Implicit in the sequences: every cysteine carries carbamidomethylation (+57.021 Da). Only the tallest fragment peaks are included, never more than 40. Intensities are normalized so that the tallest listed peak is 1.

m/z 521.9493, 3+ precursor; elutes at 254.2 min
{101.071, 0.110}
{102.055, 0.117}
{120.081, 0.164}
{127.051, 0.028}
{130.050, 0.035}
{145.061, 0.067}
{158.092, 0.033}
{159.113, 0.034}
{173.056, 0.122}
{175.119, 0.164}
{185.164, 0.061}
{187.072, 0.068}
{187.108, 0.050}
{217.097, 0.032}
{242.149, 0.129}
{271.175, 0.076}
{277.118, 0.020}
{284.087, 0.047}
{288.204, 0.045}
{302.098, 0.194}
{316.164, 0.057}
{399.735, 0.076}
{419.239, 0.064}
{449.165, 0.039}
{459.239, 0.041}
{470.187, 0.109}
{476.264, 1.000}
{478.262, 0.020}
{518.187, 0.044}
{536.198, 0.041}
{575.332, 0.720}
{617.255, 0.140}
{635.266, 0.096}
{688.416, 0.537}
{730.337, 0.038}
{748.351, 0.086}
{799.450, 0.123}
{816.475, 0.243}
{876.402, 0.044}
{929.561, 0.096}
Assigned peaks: {"imm(Q)": 101.071, "imm(E)": 102.055, "imm(F)": 120.081, "a2": 145.061, "y1-17": 158.092, "internal SV-28": 159.113, "b2": 173.056, "y1": 175.119, "internal GE": 187.072, "internal SV": 187.108, "internal LQ": 242.149, "y2-17": 271.175, "internal EF": 277.118, "b3-18": 284.087, "y2": 288.204, "b3": 302.098, "y3": 419.239, "b4": 449.165, "y4-17": 459.239, "y4": 476.264, "b5-18": 518.187, "b5": 536.198, "y5": 575.332, "b6-18": 617.255, "b6": 635.266, "y6": 688.416, "b7-18": 730.337, "b7": 748.351, "y7-17": 799.450, "y7": 816.475, "b8": 876.402, "y8": 929.561}
Leading candidate: DGEFSVLQLVGMLR [90%]
Calculated monoisotopic mass: 1562.8127 Da; Mass error: +8.6 ppm; Cleavages seen: 12 of 13; Species: Homo sapiens; Order not shown by the fragments: D1-G2

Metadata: Source organism: Homo sapiens. Conditions of this sample: strain: HCT116; material: cells; medium: SILAC RPMI 1640 with dialysed fetal bovine serum; method: triple SILAC, Q Exactive DDA Top12 proteome. The peptides result from digestion with trypsin. Dissociation method: HCD.